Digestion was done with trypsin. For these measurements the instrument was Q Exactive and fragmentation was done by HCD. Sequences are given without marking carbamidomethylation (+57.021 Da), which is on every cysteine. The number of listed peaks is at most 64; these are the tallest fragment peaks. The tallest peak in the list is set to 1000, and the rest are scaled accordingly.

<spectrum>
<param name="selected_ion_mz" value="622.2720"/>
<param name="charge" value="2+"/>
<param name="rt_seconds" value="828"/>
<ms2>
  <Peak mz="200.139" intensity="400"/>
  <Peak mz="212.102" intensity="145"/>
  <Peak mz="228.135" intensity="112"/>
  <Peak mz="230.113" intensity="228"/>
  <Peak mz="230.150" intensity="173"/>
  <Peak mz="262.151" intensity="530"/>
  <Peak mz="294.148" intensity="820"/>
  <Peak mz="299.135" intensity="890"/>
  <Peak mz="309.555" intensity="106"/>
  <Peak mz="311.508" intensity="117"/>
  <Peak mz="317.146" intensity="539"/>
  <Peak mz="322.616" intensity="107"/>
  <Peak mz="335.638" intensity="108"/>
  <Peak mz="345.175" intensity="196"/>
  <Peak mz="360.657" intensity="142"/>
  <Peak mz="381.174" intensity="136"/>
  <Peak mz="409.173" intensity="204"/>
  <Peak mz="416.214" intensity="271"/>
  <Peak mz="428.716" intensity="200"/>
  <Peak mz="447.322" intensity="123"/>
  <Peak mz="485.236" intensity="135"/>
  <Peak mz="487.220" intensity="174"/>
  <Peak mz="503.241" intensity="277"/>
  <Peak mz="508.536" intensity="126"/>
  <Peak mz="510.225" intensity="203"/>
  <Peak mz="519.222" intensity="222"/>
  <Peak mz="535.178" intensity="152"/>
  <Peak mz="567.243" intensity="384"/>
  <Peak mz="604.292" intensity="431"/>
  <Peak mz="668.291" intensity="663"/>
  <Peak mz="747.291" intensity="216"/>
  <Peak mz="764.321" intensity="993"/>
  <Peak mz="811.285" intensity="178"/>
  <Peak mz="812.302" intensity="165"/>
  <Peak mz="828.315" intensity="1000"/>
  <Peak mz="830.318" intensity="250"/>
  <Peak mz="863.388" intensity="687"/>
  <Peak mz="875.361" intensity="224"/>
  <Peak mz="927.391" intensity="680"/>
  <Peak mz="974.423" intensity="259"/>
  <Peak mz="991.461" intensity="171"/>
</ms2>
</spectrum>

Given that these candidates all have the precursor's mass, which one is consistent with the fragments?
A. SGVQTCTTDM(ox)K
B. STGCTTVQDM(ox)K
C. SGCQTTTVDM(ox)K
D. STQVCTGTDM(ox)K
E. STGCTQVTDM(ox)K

Result: D, STQVCTGTDM(ox)K.

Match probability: 0.99
Peak assignments:
  294.148 y2
  409.173 y3
  510.225 y4
  567.243 y5
  668.291 y6
  828.315 y7
  927.391 y8
  317.146 b3
  416.214 b4
  230.150 y2-CH4SO
  345.175 y3-CH4SO
  604.292 y6-CH4SO
  764.321 y7-CH4SO
  863.388 y8-CH4SO
  519.222 y9-H2O^2+
  299.135 b3-H2O
  200.139 internal QV-CO
  212.102 internal TQ-H2O
  228.135 internal QV
  230.113 internal TQ